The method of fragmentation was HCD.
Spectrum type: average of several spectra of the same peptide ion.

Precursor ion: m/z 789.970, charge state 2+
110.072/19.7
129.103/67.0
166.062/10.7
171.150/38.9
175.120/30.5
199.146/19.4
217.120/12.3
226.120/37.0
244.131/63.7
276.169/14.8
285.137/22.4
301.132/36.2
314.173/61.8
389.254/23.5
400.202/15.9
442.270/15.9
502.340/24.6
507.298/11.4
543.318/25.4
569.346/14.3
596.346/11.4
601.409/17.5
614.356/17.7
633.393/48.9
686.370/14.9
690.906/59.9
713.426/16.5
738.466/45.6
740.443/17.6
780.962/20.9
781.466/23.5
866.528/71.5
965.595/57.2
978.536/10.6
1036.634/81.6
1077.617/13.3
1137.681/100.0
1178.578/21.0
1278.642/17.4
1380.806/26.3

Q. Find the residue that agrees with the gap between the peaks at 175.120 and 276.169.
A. The match is threonine (T): gap 101.049, residue mass 101.048.

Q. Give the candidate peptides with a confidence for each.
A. VVDKTAVQHVILTR
P(correct): 99%

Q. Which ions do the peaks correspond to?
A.
110.072	immonium H
171.150	a2
175.120	y1
199.146	b2
244.131	internal DK
276.169	y2
314.173	b3
389.254	y3
442.270	b4
502.340	y4
543.318	b5
569.346	y10++
596.346	b6-H2O
601.409	y5
614.356	b6
633.393	y11++
690.906	y12++
713.426	b7
738.466	y6
740.443	y13++
781.466	p-NH3++
866.528	y7
965.595	y8
978.536	b9
1036.634	y9
1077.617	b10
1137.681	y10
1380.806	y12

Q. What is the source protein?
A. Long-chain-fatty-acid--CoA ligase (fadD, P69451), residues 138 to 151.

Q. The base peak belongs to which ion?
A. The peak at m/z 1137.681 comes from y10, that is, the last 10 residues (TAVQHVILTR), charge 1+.

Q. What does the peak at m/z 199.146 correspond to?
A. Assignment for m/z 199.146: b2, i.e. the first 2 residues (VV), charge 1+.

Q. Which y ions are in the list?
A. y1, y2, y3, y4, y5, y6, y7, y8, y9, y10, y11, y12 and y13.